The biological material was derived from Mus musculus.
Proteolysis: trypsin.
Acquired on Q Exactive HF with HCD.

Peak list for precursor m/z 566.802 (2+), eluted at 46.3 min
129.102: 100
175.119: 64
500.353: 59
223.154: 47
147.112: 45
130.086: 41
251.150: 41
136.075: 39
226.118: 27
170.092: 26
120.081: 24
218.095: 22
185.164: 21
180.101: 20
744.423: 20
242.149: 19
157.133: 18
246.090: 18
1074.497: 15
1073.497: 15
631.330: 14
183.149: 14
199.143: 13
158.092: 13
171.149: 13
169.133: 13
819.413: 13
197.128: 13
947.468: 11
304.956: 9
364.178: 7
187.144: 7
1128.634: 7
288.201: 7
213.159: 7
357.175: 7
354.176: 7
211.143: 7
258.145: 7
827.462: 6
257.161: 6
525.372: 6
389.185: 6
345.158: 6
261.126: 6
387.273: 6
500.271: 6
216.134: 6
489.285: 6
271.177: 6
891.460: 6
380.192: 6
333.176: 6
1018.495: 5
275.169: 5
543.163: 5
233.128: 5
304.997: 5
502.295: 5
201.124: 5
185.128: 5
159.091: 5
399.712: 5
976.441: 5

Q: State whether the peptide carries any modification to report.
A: Yes. On the peptide: oxidation on M4.

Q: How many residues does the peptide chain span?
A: 10 residues.

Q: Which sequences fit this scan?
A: GALM(ox)LENLQK (confident, 99%)

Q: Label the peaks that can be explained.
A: y1-H2O = 129.102; y1 = 147.112; y1-NH3 = 130.086; y6 = 744.423; b3 = 242.149; y5 = 631.330; y2-NH3 = 258.145; y7-CH4SO = 827.462; y2-H2O = 257.161; b4 = 389.185; y7 = 891.460; y2 = 275.169; y4 = 502.295

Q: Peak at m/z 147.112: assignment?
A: m/z 147.112 is identified as y1, representing the last residue (K), charge 1+.

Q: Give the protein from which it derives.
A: Apoptotic chromatin condensation inducer in the nucleus (Acin1, Q9JIX8), residues 104 to 113.

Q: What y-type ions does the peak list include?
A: y1, y2, y4, y5, y6 and y7.